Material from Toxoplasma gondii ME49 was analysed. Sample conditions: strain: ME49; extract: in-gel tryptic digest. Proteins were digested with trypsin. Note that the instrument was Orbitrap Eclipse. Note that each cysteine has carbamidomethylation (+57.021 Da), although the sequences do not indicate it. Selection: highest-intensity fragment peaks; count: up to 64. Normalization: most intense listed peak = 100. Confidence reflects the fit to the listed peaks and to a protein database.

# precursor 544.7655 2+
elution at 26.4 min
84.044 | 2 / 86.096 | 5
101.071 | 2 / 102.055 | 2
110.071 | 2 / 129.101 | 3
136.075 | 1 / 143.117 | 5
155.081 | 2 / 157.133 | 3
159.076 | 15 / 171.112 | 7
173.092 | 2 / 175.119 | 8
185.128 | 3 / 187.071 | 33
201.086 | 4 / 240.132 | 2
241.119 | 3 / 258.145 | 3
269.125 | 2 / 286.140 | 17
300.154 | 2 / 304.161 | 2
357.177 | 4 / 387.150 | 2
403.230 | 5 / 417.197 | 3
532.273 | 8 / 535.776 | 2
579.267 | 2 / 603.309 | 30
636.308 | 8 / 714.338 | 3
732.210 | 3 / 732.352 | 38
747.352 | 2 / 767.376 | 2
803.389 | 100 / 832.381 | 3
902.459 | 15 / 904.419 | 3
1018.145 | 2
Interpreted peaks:
m/z 175.12: y1
m/z 304.16: y2
m/z 403.23: y3
m/z 532.27: y4
m/z 603.31: y5
m/z 732.35: y6
m/z 803.39: y7
m/z 902.46: y8
m/z 187.07: b2
m/z 286.14: b3
m/z 357.18: b4
m/z 714.34: y6-18
m/z 159.08: a2
m/z 258.15: a3
m/z 143.12: internal-AV-28
m/z 171.11: internal-AV
m/z 173.09: internal-AE-28
m/z 201.09: internal-AE
m/z 300.15: internal-VAE
m/z 84.04: imm. E-18
m/z 102.06: imm. E
Likeliest peptide: DAVAEAEVER
Posterior probability: 99%
PTMs: none; Chemical formula: C44H73N13O19; Matched intensity: 84%; Backbone bonds with an ion: 8 of 9; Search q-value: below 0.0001; Source protein: Utp14 (TGME49_205500, S8GN30)